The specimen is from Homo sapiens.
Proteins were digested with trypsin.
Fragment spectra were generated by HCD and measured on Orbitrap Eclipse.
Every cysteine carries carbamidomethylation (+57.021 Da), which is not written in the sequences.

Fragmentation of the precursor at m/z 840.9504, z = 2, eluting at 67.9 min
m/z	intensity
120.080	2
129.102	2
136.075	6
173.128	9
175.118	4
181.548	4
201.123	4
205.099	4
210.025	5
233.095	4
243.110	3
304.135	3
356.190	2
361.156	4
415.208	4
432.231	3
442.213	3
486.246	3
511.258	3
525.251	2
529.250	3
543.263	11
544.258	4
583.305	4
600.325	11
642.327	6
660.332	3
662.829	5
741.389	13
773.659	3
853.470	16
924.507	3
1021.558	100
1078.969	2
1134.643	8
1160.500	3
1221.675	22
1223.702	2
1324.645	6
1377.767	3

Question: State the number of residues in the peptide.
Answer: Residues: 17.

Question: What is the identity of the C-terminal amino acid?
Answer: It is arginine (R).

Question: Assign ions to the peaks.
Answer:
  175.118 y1+ +R
  432.231 y3+ +WA
  600.325 y5+ +PA
  853.470 y8+ +PGV
  924.507 y9+ +A
  1021.558 y10+ +P
  1134.643 y11+ +L
  1221.675 y12+ +S
  1377.767 y14+ +GV
  233.095 b2+ +TM
  304.135 b3+ +A
  361.156 b4+ +G
  415.208 y3-NH3+
  486.246 y4-NH3+
  583.305 y5-NH3+
  442.213 b5-H2O+
  529.250 b6-H2O+
  642.327 b7-H2O+
  205.099 a2+
  173.128 int SL-CO
  201.123 int SL

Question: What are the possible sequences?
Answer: TMAGVSLPAPGVPAWAR [99%]

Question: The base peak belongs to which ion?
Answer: Ion: y10+. m/z: 1021.558. Corresponds to the last 10 residues (PAPGVPAWAR), charge 1+.